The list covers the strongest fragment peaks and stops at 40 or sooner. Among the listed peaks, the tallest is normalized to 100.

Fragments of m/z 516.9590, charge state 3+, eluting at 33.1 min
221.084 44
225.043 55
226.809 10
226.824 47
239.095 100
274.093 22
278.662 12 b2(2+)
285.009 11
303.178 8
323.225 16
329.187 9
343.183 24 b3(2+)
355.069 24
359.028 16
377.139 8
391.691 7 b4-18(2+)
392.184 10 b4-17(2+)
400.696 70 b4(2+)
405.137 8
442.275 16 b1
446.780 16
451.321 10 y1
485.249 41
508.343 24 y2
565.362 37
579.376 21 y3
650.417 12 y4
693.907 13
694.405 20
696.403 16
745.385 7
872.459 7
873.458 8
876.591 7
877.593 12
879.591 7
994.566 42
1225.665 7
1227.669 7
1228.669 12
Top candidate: (tmtpro)-HNEDVAAGK(tmtpro)
Chance of being right: 99%
Elemental formula: C54[13C]14H111N15[15N]4O21 | Monoisotopic mass: 1547.8553 Da | Precursor error: -0.1 ppm | Matched intensity: 24% | Bond coverage: 8 of 8 | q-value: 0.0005 | Stretches of unproven order: none

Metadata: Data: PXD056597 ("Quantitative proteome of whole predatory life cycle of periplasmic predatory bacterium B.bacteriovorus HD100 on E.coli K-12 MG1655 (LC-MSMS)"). Taxonomy: Bdellovibrio bacteriovorus HD100. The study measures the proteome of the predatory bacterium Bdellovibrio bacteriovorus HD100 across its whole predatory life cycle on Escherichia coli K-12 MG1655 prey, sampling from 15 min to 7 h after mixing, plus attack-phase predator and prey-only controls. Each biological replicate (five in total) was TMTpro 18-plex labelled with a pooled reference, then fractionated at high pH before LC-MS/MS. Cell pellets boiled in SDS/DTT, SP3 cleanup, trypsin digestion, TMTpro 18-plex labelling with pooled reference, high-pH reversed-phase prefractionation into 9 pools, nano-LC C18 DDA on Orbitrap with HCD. Sample details: strain: HD100 and K-12 MG1655; material: cell pellet; genotype: wild type; medium: Ca/HEPES buffer. Digestion of the proteins employed trypsin. Instrument of acquisition: Orbitrap Fusion Lumos.